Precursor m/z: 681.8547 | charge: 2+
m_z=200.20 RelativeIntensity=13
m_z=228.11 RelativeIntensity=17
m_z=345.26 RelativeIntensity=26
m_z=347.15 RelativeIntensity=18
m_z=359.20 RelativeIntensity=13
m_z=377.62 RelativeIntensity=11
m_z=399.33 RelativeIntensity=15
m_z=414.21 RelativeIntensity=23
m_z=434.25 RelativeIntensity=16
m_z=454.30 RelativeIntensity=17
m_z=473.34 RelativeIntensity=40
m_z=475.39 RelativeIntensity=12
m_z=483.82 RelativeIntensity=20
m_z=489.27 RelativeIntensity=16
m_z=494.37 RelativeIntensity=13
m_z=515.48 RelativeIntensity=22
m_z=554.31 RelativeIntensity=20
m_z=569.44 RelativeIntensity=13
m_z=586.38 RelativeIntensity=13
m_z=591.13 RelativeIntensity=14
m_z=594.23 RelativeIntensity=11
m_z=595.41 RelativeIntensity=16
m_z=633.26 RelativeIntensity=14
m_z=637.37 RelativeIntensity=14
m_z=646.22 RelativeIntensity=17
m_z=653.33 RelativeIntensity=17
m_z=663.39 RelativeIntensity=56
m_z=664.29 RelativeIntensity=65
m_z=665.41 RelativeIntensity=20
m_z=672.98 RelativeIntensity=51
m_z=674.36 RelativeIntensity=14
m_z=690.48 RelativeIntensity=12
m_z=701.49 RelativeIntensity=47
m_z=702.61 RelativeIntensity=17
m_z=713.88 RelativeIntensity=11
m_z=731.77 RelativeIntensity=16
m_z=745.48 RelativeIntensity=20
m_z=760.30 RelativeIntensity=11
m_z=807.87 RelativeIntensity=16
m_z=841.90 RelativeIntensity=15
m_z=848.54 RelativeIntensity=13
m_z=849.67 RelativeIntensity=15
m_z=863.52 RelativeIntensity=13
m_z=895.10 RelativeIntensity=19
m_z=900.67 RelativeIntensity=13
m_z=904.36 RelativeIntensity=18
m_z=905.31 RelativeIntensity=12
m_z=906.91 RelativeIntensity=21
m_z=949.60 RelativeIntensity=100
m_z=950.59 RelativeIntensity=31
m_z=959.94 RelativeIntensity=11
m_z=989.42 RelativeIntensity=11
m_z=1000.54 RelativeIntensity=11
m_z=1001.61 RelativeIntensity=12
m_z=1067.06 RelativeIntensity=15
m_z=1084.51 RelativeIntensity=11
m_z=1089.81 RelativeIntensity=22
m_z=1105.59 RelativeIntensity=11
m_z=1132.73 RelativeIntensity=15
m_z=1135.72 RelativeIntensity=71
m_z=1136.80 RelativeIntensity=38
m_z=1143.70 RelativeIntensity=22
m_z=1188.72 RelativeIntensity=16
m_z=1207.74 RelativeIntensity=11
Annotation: 345.26 y3, 473.34 y4, 586.38 y5, 701.49 y6, 848.54 y7, 949.60 y8, 475.39 y8++, 1135.72 y10, 228.11 b2, 414.21 b4, 1188.72 b11, 569.44 y5-NH3, 760.30 b7-NH3, 1000.54 b9-H2O, 1001.61 b9-NH3, 200.20 a2, 672.98 precursor-H2O++, 702.61 y6 isotope, 950.59 y8 isotope, 1136.80 y10 isotope
Candidate sequences:
1) NLGETFDLQLGR (prob. 99%)
Molecular formula: C59H95N17O20 | Calculated monoisotopic mass: 1361.6939 Da | Bond coverage: 8 of 11 | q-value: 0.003 | Peptide ends: one end was not made by the enzyme | Stretches of unproven order: N1-L2, G3-E4, L10-G11

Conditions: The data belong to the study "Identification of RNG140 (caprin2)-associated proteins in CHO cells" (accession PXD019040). organism=Rattus norvegicus. The study looks for proteins that associate with the RNA-binding protein RNG140 (caprin2), which is involved in translational regulation. CHO cells stably expressing GFP or RNG140-GFP were immunoprecipitated with anti-GFP, and the co-precipitated proteins were identified by mass spectrometry. Experimental condition: strain: CHO; material: cells; genotype: stable expression of RNG140-GFP; treatment: anti-GFP immunoprecipitation; extract: immunoprecipitate, in-gel trypsin digest. Proteolytic enzyme: trypsin. Acquisition was done on LTQ Orbitrap Elite. Low-resolution MS/MS; allow 0.5 m/z on fragment masses.